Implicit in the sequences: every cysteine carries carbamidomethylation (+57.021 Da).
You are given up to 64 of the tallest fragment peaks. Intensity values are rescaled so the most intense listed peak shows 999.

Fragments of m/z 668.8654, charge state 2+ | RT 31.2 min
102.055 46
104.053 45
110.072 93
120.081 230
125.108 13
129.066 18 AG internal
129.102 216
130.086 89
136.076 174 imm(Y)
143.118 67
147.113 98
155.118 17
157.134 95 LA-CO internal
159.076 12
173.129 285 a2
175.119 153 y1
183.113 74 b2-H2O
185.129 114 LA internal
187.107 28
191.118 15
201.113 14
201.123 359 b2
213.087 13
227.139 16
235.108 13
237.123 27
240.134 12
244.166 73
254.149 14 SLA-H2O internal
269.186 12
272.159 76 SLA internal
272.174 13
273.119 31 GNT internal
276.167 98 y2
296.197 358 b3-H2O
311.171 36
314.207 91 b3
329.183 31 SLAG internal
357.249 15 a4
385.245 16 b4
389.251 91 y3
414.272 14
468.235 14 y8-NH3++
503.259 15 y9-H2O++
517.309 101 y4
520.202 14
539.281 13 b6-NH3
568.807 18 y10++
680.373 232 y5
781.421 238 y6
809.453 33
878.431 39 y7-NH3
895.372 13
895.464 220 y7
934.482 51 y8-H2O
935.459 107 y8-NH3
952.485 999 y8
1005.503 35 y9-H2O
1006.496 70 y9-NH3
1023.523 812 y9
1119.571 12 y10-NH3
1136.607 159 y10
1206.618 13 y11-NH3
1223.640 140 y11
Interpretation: LSLAGNTYQLTR, very high
PTMs: none; Theoretical neutral mass: 1335.7147 Da; Cleavages seen: 11 of 11; Protein: Apolipoprotein L1 (APOL1, O14791); Position in protein: 266-277; Species: Homo sapiens; Stretches of unproven order: none

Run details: Sample: Homo sapiens. MS/MS fragmentation: HCD.